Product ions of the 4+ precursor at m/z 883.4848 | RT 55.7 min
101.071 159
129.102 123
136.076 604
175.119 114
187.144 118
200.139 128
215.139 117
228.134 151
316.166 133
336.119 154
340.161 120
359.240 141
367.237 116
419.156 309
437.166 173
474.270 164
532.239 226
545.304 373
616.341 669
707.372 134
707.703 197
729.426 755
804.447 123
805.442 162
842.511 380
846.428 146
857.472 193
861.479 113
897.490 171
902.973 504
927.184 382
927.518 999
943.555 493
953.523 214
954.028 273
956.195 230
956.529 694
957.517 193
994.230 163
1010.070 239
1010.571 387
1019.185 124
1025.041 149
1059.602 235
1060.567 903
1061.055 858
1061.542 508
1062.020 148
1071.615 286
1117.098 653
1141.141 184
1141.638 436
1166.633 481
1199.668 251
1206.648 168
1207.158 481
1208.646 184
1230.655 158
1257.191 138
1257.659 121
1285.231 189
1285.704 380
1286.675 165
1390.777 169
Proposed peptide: DGKKQEVQDGWIGHIIPFALVQQTLLAADLAR
Probability correct: 90%
Formula: C160H256N44O46 | Precursor mass error: +1.6 ppm | Share of listed intensity explained: 34% | Bonds covered: 15 of 31 | From protein: site-specific DNA-methyltransferase (adenine-specific) (Amuc_1915, B2UNL2) | Location: 635-666 | Neutral mass: 3529.910 Da | Order taken from the database: D1-I15, P17-F18, L30-A31
Fragment matches:
175.119 → y1 +R
359.240 → y3 +LA
474.270 → y4 +D
545.304 → y5 +A
616.341 → y6 +A
729.426 → y7 +L
842.511 → y8 +L
943.555 → y9 +T
1071.615 → y10 +Q
1199.668 → y11 +Q
846.428 → b15^2
902.973 → b16^2 +I
1025.041 → b18^2 +PF
707.372 → b19^3 +A
1117.098 → b20^2 +L
1166.633 → b21^2 +V
1230.655 → b22^2 +Q
316.166 → internal PFA
101.071 → immonium Q
707.703 → b19^3 13C

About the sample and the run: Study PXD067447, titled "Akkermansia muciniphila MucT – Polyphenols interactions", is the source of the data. Sample species: Akkermansia muciniphila ATCC BAA-835. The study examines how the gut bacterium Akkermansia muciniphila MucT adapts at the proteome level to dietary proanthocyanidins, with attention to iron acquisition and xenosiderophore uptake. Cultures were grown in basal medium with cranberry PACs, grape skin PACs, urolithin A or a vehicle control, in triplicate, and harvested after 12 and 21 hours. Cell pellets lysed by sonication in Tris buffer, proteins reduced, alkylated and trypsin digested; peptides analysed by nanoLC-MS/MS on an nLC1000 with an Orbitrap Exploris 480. Sample details: strain: MucT (ATCC BAA-835); material: cells; medium: basal medium; treatment: vehicle control; time: 21 h. The proteins underwent trypsin digestion. Acquisition details: instrument Orbitrap Exploris 480, fragmentation HCD.